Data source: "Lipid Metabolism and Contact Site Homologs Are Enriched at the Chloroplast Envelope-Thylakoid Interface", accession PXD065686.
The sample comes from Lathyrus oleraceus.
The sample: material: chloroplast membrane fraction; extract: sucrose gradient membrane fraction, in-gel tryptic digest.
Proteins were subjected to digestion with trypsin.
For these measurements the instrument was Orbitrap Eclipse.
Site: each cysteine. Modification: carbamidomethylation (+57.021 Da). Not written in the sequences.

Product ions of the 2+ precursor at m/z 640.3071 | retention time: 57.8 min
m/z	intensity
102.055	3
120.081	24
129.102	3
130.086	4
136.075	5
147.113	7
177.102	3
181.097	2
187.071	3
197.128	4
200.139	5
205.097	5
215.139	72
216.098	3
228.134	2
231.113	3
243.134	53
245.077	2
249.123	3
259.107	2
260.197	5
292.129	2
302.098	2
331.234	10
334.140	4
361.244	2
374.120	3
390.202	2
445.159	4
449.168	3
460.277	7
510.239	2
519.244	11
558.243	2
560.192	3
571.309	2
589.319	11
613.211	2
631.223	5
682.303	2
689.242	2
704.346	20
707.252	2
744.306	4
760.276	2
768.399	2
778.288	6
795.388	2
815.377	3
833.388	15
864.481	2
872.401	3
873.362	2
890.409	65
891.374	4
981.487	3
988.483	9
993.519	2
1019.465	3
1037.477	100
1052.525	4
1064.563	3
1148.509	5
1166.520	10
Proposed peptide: LEFGEDEEALK (confidence 99%)
Mods: none
Chemical formula: C56H86N12O22
Precursor error: +1.3 ppm
Protein match: Protein SLOW GREEN 1, chloroplastic (KIW84_072198, A0A9D4ZX40)
Residues: 156-166
Observed mass: 1278.600 Da
Ion assignments: imm(E) = 102.055, imm(F) = 120.081, y1-18 = 129.102, y1-17 = 130.086, y1 = 147.113, internal FG-28 = 177.102, internal GE = 187.071, internal FG = 205.097, a2 = 215.139, b2 = 243.134, internal ED = 245.077, y2 = 260.197, internal GED = 302.098, y3 = 331.234, internal EFG = 334.140, internal EDE = 374.120, b3 = 390.202, internal DEEA = 445.159, internal FGED = 449.168, y4 = 460.277, y9-18^2 = 510.239, y9^2 = 519.244, y5-18 = 571.309, y5 = 589.319, y6 = 704.346, y7-18 = 815.377, y7 = 833.388, y8-18 = 872.401, y8 = 890.409, y9-18 = 1019.465, y9 = 1037.477, y10-18 = 1148.509, y10 = 1166.520